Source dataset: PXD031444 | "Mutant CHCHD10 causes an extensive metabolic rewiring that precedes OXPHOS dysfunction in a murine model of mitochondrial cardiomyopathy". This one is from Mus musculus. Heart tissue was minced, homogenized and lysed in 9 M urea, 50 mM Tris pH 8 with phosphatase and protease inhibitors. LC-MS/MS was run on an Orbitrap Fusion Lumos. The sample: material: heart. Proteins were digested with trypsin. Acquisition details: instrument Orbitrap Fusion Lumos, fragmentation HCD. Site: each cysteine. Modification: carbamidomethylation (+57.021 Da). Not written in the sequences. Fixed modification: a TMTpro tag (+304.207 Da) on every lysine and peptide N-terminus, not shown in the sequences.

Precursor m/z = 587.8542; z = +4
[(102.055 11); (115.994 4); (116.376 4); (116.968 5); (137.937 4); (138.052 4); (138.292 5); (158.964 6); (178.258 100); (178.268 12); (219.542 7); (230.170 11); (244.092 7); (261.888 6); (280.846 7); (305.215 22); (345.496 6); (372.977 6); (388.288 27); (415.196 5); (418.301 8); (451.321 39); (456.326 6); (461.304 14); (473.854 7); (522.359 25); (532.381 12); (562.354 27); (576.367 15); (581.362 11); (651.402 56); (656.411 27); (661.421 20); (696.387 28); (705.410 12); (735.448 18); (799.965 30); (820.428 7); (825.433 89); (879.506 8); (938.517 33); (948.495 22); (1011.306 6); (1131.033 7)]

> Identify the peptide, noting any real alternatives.
YLDEIVKEVEAK
Estimated confidence: 0.99

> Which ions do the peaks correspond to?
immonium E (102.06), tag ion (305.22), y1 (451.32), y2 (522.36), int. VK (532.38), int. KE (562.35), b2 (581.36), y3 (651.40), y6++ (656.41), int. VKE (661.42), b3 (696.39), b7++ (735.45), b8++ (799.97), b4 (825.43), y5 (879.51), b5 (938.52)

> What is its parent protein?
Nucleoprotein TPR (Tpr, F6ZDS4), residues 496 to 507.

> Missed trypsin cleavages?
Yes, 1: after K7.